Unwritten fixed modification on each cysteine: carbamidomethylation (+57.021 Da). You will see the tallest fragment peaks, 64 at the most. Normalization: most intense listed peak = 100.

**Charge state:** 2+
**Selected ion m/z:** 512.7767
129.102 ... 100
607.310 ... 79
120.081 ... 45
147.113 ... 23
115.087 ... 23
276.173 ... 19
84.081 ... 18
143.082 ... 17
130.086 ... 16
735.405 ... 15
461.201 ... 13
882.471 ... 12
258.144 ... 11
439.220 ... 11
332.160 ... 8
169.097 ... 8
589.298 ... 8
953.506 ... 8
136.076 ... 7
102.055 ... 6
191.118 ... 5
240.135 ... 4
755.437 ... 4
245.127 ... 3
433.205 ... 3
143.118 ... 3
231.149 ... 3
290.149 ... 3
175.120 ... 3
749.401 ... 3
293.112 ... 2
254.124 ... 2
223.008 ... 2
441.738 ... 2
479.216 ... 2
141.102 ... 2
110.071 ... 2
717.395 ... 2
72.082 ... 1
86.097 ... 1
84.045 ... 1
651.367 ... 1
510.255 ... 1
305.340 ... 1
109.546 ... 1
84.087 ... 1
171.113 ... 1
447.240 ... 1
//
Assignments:
* 147.113 = y1 +K
* 439.220 = y3 +YE
* 510.255 = y4 +A
* 607.310 = y5 +P
* 735.405 = y6 +K
* 882.471 = y7 +F
* 441.738 = y7^2+
* 953.506 = y8 +A
* 143.082 = b2 +AA
* 290.149 = b3 +F
* 749.401 = b7
* 129.102 = y1-H2O
* 130.086 = y1-NH3
* 258.144 = y2-H2O
* 589.298 = y5-H2O
* 717.395 = y6-H2O
* 115.087 = a2
* 141.102 = internal PA-CO
* 169.097 = internal PA
* 276.173 = internal FK
* 293.112 = internal YE
* 332.160 = internal PAY
* 461.201 = internal PAYE
* 84.045 = imm(E-H2O)
* 84.081 = imm(K-NH3)
* 102.055 = imm(E)
* 120.081 = imm(F)
* 136.076 = imm(Y)
Top hit: AAFKPAYEK
Certainty: very high, 99%
Modifications: none; Intensity explained: 91%; Bond coverage: 8 of 8; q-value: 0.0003; From protein: 5-methyltetrahydropteroyltriglutamate--homocysteine S-methyltransferase (BJF96_g7492, A0A2J8FR33); Residues: 223-231; Precursor neutral mass: 1023.539 Da; Order not fixed by the main ion series: none

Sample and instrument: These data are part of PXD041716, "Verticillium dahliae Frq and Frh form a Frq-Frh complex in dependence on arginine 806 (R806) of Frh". Species of origin: Verticillium dahliae JR2. Recorded for this sample: strain: JR2; material: mycelium; medium: simulated xylem medium; time: 2 days; extract: GFP pull-down eluate. The digesting enzyme was trypsin. Mass spectrometer: Q Exactive HF. Fragments with a clear isotope pattern were recalculated as singly charged ions.